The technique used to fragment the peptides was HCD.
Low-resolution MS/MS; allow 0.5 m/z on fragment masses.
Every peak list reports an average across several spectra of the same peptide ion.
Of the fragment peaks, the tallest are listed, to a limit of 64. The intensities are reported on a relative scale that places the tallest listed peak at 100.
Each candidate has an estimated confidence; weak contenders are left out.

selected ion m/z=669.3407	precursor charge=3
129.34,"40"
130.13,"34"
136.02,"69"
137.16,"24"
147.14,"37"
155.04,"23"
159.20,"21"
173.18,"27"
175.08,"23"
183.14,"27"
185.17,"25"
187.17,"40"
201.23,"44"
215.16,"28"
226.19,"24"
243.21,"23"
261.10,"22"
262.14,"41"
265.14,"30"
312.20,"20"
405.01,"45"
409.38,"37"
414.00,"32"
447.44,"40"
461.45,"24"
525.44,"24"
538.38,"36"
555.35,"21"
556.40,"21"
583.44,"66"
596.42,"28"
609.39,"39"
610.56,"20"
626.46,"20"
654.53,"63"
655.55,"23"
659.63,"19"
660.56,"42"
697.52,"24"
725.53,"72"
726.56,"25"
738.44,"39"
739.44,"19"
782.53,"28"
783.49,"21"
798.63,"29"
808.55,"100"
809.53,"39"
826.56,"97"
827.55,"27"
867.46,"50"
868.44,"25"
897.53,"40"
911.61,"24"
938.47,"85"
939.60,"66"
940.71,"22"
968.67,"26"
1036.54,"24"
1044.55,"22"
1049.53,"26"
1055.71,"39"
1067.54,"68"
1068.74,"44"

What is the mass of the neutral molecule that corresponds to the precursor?
2005.000 Da, calculated as (m/z − 1.00728) × 3.

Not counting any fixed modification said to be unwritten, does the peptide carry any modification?
No, nothing to report.

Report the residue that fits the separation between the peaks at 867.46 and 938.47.
It works out to 71.01, which fits alanine (A) (residue mass 71.04).

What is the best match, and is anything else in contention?
RLALEAATLEAEEAEFDK, firm

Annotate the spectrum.
808.55 b8-H2O | 826.56 b8 | 938.47 y8 | 725.53 b7 | 1067.54 y9 | 583.44 b5 | 654.53 b6 | 867.46 y7 | 262.14 y2 | 738.44 y6 | 609.39 y5 | 809.53 b8-H2O isotope | 147.14 y1 | 409.38 y3 | 538.38 y4 | 414.00 b8++ | 827.55 b8 isotope | 1049.53 y9-H2O | 726.56 b7 isotope | 868.44 y7 isotope | 525.44 y9-H2O++ | 697.52 a7 | 461.45 b9-H2O++ | 655.55 b6 isotope | 610.56 y5 isotope | 739.44 y6 isotope

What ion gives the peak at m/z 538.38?
m/z 538.38: y4, the last 4 residues (EFDK), charge 1+.

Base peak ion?
The ion observed at m/z 808.55 is b8-H2O. It represents the first 8 residues (RLALEAAT), charge 1+ after loss of water.